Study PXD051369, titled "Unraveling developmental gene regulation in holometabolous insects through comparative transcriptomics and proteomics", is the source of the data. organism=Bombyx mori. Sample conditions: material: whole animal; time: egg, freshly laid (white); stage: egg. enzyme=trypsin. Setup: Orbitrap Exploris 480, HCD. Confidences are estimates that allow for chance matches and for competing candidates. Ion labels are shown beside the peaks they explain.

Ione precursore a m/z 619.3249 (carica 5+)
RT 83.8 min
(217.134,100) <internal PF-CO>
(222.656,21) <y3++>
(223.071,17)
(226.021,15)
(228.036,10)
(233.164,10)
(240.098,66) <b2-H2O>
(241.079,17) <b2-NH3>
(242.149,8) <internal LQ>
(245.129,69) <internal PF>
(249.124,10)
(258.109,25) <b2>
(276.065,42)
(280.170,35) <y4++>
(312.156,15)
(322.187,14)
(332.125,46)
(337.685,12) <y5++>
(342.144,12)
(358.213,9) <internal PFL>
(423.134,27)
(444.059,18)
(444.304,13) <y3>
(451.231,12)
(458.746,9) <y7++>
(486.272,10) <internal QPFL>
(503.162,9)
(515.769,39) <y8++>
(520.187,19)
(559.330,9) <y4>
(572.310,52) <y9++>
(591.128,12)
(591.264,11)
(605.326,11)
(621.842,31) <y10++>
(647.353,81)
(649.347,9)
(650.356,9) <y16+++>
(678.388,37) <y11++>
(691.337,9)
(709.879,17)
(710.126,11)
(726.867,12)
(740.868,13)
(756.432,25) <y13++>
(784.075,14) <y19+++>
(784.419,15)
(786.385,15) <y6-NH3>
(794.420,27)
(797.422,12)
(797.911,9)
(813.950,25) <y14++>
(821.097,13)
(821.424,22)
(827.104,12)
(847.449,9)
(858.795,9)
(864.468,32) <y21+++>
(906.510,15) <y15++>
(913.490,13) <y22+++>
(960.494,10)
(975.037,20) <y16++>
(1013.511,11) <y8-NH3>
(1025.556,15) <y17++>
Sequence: EQPFLQYHTHK[Carbamidomethyl]DGVLVINIEDDRIR, 0.75 / EQPFLQYHTH[Carbamidomethyl]KDGVLVINIEDDRIR, 0.10
Positional isomers that this scan does not fully resolve.
Observed mass: 3091.588 Da